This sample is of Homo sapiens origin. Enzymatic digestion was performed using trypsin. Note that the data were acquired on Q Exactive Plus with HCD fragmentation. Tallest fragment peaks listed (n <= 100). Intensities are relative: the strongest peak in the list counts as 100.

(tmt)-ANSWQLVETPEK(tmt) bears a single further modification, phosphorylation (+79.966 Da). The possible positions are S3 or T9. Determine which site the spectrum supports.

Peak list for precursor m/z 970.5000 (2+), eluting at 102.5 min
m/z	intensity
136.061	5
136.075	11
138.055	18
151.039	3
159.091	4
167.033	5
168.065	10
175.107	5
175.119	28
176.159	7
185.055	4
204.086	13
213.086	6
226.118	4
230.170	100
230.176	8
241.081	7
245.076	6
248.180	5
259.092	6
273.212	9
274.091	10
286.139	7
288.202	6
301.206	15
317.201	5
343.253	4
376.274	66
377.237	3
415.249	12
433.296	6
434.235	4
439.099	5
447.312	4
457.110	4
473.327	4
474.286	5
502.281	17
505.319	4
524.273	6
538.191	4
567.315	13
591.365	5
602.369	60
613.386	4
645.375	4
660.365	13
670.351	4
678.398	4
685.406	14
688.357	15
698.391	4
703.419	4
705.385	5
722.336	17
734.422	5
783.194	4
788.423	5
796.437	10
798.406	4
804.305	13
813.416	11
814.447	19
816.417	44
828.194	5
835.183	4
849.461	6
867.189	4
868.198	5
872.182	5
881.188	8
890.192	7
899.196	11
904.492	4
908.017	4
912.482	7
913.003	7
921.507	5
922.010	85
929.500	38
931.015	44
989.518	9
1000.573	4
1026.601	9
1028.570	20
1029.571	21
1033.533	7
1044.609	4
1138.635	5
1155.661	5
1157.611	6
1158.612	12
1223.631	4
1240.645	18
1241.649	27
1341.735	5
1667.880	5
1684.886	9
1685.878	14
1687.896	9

Modification at T9 explains b5 at 816.417, b6 at 929.500 and b7 at 1028.570; modification at S3 does not. The modification is assigned to T9: (tmt)-ANSWQLVET(ph)PEK(tmt).

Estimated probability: 99%
Peak identities: immonium W (159.091); tag ion (230.170); a1 (273.212); b1 (301.206); y1 (376.274); b2 (415.249); a3 (474.286); b3 (502.281); y2 (505.319); y3 (602.369); a4 (660.365); b4-H2O (670.351); y4-H3PO4 (685.406); b4 (688.357); a5 (788.423); b5-H2O (798.406); y5-H3PO4 (814.447); b5 (816.417); b6-NH3 (912.482); precursor-H3PO4^2 (921.507); b6 (929.500); a7 (1000.573); y7-H3PO4 (1026.601); b7 (1028.570); b7+i (1029.571); b8 (1157.611); b9-H3PO4 (1240.645); b9-H3PO4+i (1241.649)